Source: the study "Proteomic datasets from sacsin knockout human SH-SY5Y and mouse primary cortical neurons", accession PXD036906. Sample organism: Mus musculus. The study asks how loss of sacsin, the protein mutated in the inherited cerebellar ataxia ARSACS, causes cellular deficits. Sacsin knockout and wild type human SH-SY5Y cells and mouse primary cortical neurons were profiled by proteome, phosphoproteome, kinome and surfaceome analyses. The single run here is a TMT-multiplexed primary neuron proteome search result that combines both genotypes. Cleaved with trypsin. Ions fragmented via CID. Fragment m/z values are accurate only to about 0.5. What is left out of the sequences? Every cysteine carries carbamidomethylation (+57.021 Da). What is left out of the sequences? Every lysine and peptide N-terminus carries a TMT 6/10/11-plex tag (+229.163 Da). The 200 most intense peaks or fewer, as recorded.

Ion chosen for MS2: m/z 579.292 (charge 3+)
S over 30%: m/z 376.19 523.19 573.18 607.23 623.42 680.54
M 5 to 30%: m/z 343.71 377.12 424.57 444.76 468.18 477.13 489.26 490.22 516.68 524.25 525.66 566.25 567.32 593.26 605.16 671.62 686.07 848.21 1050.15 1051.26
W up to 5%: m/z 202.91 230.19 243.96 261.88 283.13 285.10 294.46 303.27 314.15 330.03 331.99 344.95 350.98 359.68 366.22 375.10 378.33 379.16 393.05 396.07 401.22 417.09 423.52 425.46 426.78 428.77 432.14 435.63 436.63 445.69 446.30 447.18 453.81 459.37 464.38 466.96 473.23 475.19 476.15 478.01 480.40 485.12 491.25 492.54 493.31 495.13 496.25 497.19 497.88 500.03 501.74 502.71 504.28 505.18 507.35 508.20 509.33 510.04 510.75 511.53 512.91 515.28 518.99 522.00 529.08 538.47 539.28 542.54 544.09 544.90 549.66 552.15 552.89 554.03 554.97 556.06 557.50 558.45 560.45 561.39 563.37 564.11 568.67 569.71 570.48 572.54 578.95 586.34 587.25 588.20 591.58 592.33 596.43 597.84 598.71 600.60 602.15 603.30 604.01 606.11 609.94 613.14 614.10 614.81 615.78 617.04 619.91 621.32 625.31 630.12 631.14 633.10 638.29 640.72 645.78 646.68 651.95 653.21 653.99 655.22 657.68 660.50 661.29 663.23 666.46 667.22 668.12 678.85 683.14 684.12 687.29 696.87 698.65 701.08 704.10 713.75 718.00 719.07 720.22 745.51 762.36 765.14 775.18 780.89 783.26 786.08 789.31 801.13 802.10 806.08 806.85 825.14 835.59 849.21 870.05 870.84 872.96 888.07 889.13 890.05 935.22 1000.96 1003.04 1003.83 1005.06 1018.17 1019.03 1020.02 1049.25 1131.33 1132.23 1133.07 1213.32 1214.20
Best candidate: ECSLESDYFK (confidence 0.99)
Molecular formula: C71[13C]8H120N14[15N]2O25S
Theoretical neutral mass: 1734.8540 Da
Explained intensity: 69%
Cleavages seen: 7 of 9
Residues the ladder does not order: E1-S3
Explained peaks: y3++ at 343.71 | y1+ at 376.19 | y1+ 13C at 377.12 | b5++ at 424.57 | y5++ at 444.76 | b6++ at 468.18 | y6++ at 509.33 | b7-H2O++ at 516.68 | y2+ at 523.19 | y2+ 13C at 524.25 | b7++ at 525.66 | y7++ at 566.25 | precursor-H2O+++ at 573.18 | b8++ at 607.23 | b9-H2O++ at 671.62 | b9++ at 680.54 | y3+ at 686.07 | b4+ at 719.07 | b4+ 13C at 720.22 | b5+ at 848.21 | b5+ 13C at 849.21 | b7+ at 1050.15 | b7+ 13C at 1051.26 | b8+ at 1213.32 | b8+ 13C at 1214.20